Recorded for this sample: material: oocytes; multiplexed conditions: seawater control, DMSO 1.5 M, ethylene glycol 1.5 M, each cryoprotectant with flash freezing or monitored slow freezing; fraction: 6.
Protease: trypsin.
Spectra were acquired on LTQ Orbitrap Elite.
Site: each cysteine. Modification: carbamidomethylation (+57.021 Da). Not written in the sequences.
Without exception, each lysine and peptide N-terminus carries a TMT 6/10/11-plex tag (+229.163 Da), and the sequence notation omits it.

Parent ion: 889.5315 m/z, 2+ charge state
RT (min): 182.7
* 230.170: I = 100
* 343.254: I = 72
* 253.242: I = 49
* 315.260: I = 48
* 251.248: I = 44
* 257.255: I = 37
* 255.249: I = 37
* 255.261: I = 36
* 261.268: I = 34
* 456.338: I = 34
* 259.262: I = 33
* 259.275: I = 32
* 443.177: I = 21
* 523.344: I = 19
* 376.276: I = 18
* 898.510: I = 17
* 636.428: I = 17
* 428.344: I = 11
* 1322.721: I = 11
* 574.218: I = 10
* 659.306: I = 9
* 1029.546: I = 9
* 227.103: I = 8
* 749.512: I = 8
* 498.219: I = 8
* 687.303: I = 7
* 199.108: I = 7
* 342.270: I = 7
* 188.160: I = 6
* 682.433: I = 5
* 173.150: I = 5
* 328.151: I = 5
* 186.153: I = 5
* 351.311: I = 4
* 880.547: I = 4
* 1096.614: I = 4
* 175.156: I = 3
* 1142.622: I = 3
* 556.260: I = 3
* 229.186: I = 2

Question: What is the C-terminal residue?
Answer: Lysine (K).

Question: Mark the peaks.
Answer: y1 +K at 376.28; y2 +F at 523.34; y3 +L at 636.43; y4 +L at 749.51; y5 +M at 880.55; y9 at 1322.72; b1 +L at 343.25; b2 +L at 456.34; b4 +PE at 682.43; b6 +TD at 898.51; b7 +M at 1029.55; b8 +L at 1142.62; a1 at 315.26; a2 at 428.34; int. PET at 328.15; int. PETD at 443.18; int. PETDM at 574.22; int. PETDML at 687.30; intact tag at 230.17

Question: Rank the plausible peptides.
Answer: LLPETDMLLFK
Confidence: 99%

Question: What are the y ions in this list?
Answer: y1, y2, y3, y4, y5 and y9.